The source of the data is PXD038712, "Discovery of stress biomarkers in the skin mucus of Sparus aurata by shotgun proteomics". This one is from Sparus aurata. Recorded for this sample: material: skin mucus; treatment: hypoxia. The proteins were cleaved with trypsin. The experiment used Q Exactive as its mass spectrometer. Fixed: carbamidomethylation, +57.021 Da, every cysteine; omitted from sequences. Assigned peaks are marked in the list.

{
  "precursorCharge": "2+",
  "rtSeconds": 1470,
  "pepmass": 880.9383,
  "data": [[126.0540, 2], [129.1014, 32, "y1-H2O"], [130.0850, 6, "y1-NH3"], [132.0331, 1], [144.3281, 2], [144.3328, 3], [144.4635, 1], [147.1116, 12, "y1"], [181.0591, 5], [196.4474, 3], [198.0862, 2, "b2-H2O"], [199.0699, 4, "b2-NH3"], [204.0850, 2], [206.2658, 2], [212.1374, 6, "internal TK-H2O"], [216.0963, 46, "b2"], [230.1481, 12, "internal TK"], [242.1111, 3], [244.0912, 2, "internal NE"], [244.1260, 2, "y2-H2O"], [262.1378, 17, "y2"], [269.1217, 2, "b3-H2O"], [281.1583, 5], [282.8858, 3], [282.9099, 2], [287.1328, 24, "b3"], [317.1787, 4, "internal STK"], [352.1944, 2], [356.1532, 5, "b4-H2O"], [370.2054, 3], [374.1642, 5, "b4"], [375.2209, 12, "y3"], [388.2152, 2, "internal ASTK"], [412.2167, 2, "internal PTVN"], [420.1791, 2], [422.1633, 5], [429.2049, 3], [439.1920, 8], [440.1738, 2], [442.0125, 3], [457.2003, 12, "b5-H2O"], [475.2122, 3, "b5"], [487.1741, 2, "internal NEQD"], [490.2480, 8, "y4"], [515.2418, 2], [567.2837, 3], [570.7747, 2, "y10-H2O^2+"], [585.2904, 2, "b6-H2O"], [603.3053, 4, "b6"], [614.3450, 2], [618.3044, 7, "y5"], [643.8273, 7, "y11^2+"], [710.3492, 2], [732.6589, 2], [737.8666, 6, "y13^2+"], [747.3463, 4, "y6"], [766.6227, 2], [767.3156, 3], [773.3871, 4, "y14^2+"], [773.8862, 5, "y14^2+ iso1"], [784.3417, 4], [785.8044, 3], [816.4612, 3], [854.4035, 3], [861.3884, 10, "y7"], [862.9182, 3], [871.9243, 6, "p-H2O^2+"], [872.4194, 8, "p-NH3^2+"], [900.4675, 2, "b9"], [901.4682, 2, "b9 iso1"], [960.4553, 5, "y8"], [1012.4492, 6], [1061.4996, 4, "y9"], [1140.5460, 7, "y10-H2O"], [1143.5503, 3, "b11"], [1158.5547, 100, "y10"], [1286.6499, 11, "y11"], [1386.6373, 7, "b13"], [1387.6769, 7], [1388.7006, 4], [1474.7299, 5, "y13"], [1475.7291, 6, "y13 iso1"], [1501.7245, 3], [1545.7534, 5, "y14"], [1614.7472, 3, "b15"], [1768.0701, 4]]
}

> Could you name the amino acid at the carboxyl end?
Lysine (K)

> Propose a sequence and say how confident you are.
SQASTKPTVNEQDLDK
Reliability: 0.99

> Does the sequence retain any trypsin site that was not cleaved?
None were missed.

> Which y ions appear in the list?
y1, y2, y3, y4, y5, y6, y7, y8, y9, y10, y11, y13 and y14.

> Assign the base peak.
The peak at m/z 1158.5547 is assigned to y10, which represents the last 10 residues (PTVNEQDLDK), charge 1+.